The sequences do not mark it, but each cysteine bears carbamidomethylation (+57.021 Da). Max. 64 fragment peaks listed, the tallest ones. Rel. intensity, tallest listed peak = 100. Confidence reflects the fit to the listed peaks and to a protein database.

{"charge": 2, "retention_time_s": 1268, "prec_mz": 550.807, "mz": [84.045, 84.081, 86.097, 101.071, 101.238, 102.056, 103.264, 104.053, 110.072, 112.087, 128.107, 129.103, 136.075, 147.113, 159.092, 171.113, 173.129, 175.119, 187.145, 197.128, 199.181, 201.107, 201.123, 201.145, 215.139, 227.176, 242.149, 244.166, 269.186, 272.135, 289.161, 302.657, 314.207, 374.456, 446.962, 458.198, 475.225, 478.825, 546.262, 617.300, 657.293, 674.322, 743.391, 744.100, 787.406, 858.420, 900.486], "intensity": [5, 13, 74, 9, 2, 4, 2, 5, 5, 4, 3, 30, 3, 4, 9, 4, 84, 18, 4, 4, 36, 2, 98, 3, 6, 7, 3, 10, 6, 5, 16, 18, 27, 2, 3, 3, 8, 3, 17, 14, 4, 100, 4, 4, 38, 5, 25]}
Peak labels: 674.322 y7+, 201.123 b2+, 173.129 a2+, 86.097 imm(L/I), 787.406 y8+, 199.181 LI-CO internal, 314.207 b3+, 900.486 y9+, 175.119 y1+, 546.262 y5+, 289.161 y2+, 617.300 y6+, 475.225 y4+, 227.176 LI internal, 272.135 y2-NH3+, 84.045 imm(E-H2O), 657.293 y7-NH3+, 102.056 imm(E), 112.087 imm(R-NH3), 171.113 IG internal, 458.198 y4-NH3+, 242.149 IGA internal
Sequence: TVLIGAAGENR
Posterior probability: 0.99
Other possibilities: none found
Molecular formula: C46H81N15O16
Theoretical neutral mass: 1099.5986 Da
Bonds covered: 8 of 10
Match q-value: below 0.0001
Source protein: Expressed conserved protein (EmuJ_000088000, A0A087VXW8)
Order not shown by the fragments: T1-V2, G8-E9

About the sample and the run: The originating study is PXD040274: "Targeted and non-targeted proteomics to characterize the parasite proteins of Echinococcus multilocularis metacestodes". organism=Echinococcus multilocularis. Sample details: material: metacestode vesicle tissue; method: nanoLC C18, Q Exactive, data-dependent label-free. Proteolysis was carried out with trypsin. Ion dissociation was performed by HCD.